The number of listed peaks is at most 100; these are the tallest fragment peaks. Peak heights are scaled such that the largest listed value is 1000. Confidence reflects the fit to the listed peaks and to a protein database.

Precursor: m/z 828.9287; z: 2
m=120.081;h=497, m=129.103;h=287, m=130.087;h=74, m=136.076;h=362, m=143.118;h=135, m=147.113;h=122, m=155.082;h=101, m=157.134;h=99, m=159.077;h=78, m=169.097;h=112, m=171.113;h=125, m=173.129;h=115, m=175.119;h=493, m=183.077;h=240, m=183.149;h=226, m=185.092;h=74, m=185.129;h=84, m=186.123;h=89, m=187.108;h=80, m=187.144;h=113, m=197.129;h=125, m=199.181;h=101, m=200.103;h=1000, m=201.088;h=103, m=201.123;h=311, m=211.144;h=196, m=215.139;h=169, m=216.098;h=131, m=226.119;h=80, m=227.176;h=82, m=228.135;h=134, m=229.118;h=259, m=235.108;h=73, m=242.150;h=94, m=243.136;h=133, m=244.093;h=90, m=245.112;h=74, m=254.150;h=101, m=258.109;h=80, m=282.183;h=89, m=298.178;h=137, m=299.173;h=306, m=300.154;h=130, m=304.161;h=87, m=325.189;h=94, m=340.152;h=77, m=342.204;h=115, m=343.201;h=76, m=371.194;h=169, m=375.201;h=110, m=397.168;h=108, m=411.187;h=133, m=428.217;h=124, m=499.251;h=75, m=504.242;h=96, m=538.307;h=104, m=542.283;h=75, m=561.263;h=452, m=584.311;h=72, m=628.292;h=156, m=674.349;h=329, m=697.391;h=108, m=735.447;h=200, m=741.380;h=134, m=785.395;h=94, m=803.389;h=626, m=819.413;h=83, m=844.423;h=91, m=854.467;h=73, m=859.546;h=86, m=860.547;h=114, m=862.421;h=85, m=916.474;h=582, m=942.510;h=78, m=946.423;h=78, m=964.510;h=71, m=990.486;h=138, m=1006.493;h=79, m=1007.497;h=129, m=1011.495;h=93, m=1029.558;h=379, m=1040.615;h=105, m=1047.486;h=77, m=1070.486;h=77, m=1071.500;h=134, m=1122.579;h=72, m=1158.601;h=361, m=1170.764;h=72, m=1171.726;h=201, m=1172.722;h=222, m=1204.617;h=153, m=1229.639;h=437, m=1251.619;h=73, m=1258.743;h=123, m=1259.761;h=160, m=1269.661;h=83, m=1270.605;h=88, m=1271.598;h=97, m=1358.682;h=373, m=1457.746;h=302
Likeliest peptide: AQVEAELIELGEAER
Conf.: secure
Close rivals: none
PTMs: none; Share of listed intensity explained: 53%; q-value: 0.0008; Precursor neutral mass: 1655.843 Da; Order not fixed by the main ion series: A1-Q2
Annotation:
- 175.119: y1+
- 304.161: y2+
- 375.201: y3+
- 504.242: y4+
- 561.263: y5+
- 674.349: y6+
- 803.389: y7+
- 916.474: y8+
- 1029.558: y9+
- 1158.601: y10+
- 1229.639: y11+
- 1358.682: y12+
- 1457.746: y13+
- 200.103: b2+
- 299.173: b3+
- 428.217: b4+
- 499.251: b5+
- 628.292: b6+
- 741.380: b7+
- 854.467: b8+
- 183.077: b2-NH3+
- 411.187: b4-NH3+
- 143.118: internal LG-CO
- 171.113: internal LG
- 199.181: internal LI-CO
- 201.088: internal EA
- 201.123: internal VE-CO
- 215.139: internal EL-CO
- 227.176: internal LI
- 228.135: internal QV
- 229.118: internal VE
- 243.136: internal EL
- 258.109: internal GEA
- 300.154: internal VEA
- 371.194: internal LGEA

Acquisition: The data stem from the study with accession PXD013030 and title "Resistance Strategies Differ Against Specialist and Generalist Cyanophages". Experimental condition: organism: Synechococcus; treatment: cyanophage infection. Protease for the digest: trypsin. The mass spectrometer used was Q Exactive, with HCD as the fragmentation method.